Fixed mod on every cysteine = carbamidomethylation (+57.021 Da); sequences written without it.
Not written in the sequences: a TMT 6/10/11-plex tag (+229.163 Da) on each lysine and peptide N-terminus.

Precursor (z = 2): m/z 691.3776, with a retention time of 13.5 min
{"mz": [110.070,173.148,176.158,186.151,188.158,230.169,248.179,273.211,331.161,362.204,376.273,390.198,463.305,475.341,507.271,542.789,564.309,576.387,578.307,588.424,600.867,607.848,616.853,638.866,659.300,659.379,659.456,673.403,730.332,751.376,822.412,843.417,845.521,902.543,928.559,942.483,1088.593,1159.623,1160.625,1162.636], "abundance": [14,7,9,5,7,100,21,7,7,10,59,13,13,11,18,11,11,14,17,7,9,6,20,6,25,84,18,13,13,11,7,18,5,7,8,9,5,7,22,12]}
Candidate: CM(+15.99)ADALVK
Confidence: confident, 99%
Other contenders: none close
Modifications: oxidation on M2 | Theoretical neutral mass: 1380.7511 Da | Error: -7.6 ppm | Matched intensity: 57% | Cleavages seen: 6 of 7 | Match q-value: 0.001 | Observed mass: 1380.741 Da | Residues whose order the peaks leave open: A3-D4
Annotated peaks:
230.169	tag ion
362.204	a1+
376.273	y1+
390.198	b1+
475.341	y2+
588.424	y3+
659.300	b4-CH4SO+
659.379	precursor-CH4SO++
659.456	y4+
730.332	b5-CH4SO+
843.417	b6-CH4SO+
845.521	y6+
928.559	y7-CH4SO+
942.483	b7-CH4SO+

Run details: The proteins had been digested by trypsin. Fragmentation was done with HCD.